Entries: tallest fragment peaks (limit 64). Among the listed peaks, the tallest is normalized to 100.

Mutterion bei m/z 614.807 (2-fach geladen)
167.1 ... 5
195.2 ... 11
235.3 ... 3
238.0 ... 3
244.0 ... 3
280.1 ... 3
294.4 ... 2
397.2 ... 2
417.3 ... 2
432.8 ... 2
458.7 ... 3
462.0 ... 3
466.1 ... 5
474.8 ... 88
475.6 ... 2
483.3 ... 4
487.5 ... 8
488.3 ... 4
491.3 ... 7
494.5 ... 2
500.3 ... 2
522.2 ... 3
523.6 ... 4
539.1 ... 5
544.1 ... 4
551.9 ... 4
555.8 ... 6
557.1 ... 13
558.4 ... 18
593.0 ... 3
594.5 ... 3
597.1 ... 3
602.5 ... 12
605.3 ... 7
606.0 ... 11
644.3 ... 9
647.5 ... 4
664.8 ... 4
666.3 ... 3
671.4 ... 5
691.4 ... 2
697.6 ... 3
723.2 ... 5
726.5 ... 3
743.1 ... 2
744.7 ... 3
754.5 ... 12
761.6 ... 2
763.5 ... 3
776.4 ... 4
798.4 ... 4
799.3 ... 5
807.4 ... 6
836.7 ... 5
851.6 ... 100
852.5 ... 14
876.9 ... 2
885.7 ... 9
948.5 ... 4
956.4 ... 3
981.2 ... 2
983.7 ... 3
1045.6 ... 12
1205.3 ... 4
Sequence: LS[Phospho]PPPVAGPSAR (99%)
Formula: C51H86N15O18P
Calculated monoisotopic mass: 1227.6013 Da
Matched intensity: 56%
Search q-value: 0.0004
Fragment ions:
ion	m/z
y9	851.6
y10²⁺	474.8
y6	558.4
y9 M+1	852.5
y8	754.5
precursor-H2O²⁺	606.0
b10-H3PO4	885.7
y5	487.5
b6	671.4
b8	799.3
y10	948.5
b9-H3PO4	798.4

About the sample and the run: Sample details: organism: Chlamydomonas reinhardtii; material: cells; genotype: wild type; medium: photoautotrophic, nitrogen-deficient, air with 5% CO2. Digestion: trypsin. Data acquired on LTQ Orbitrap. Low-resolution MS/MS; allow 0.5 m/z on fragment masses.